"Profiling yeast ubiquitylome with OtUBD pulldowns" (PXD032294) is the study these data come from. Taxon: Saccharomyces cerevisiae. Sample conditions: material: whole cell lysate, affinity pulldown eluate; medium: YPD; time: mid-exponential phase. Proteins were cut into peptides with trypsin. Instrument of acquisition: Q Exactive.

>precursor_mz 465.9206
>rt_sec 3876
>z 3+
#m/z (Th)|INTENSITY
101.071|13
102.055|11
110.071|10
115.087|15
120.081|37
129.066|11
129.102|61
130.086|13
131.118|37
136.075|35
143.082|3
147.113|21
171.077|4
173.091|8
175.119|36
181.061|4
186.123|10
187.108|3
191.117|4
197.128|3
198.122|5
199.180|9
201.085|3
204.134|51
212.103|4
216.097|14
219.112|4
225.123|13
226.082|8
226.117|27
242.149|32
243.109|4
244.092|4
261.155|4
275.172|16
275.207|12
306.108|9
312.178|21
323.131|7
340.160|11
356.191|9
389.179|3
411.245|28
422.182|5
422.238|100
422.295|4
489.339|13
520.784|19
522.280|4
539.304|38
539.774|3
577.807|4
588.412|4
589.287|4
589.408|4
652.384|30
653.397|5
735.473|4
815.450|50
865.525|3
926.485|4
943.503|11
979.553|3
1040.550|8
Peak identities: 175.119: y1 +R; 312.178: y2 +H; 411.245: y3 +V; 539.304: y4 +Q; 652.384: y5 +L; 815.450: y6 +Y; 943.503: y7 +Q; 1040.550: y8 +P; 520.784: y8^2; 577.807: y9^2 +N; 242.149: b2 +LQ; 356.191: b3 +N; 522.280: y4-NH3; 926.485: y7-NH3; 225.123: b2-NH3; 340.160: internal QNP; 389.179: internal PQY; 101.071: imm. Q; 110.071: imm. H; 136.075: imm. Y
Call: LQNPQYLQVHR
Confidence in the match: high, 99%
Formula: C62H98N20O17
Intensity explained: 40%
Bonds covered: 9 of 10
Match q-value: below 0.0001
Neutral mass: 1394.740 Da